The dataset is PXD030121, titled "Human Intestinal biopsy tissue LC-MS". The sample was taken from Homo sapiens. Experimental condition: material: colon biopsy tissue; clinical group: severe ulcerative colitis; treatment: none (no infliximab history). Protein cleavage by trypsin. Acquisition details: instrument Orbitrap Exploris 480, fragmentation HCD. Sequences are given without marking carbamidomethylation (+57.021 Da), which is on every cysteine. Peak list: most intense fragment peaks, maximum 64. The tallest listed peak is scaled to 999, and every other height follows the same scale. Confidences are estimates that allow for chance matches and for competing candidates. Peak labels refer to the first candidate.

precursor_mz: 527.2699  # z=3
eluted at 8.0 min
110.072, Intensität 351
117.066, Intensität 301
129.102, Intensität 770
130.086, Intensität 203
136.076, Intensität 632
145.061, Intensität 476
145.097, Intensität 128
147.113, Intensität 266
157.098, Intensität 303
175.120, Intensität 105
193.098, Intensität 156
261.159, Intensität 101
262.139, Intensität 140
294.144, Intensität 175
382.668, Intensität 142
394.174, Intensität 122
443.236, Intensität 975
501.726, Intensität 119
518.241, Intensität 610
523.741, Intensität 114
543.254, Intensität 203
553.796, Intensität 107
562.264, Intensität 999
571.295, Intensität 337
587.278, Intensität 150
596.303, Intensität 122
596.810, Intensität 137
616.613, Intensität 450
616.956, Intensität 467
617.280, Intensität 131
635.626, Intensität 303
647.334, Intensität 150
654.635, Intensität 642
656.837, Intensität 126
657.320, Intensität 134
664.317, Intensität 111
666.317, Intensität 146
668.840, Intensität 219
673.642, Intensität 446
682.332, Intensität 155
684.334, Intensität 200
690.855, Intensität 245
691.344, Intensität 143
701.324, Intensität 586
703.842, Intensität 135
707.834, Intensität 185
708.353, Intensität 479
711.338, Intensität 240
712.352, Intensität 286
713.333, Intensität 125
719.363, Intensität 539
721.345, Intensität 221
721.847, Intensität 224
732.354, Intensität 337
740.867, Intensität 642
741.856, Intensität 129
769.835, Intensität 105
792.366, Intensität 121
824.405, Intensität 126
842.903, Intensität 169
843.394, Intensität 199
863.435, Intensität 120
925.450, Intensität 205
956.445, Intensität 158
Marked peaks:
443.236,y5
129.102,a2
740.867,y14^2+
708.353,y7
110.072,imm(H)
732.354,y14-17^2+
571.295,y6
157.098,b2
712.352,y13^2+
668.840,y12^2+
666.317,b13-17^2+
703.842,y13-17^2+
553.796,y10^2+
175.120,y1
Interpretation: VGSTENIK(+43.01)HQPGGGR (80%)
Precursor neutral mass: 1578.788 Da